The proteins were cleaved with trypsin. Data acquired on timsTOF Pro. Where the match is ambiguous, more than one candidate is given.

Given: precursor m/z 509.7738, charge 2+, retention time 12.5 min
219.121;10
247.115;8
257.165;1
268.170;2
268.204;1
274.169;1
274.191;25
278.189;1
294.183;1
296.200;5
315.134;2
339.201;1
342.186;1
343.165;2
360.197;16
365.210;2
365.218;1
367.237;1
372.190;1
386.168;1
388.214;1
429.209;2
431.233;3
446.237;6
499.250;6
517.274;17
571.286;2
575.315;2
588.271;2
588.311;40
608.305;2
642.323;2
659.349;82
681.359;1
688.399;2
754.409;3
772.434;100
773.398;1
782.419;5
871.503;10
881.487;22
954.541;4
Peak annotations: 274.19 is y2, 446.24 is y4, 517.27 is y5, 588.31 is y6, 659.35 is y7, 772.43 is y8, 871.50 is y9, 247.12 is b2, 360.20 is b3, 431.23 is b4, 257.17 is y2-NH3, 372.19 is y3-NH3, 429.21 is y4-NH3, 571.29 is y6-NH3, 642.32 is y7-NH3, 296.20 is b3-CH4SO, 342.19 is b3-H2O, 367.24 is b4-CH4SO, 681.36 is b8-CH4SO, 315.13 is AAGD internal, 343.17 is AGDV internal
Top hit: M(ox)VLAAAGDVR (confidence 0.99)
Modified residues: oxidation on M1; Theoretical neutral mass: 1017.5277 Da; Error: +5.2 ppm; Share of listed intensity explained: 82%; Bonds covered: 7 of 9; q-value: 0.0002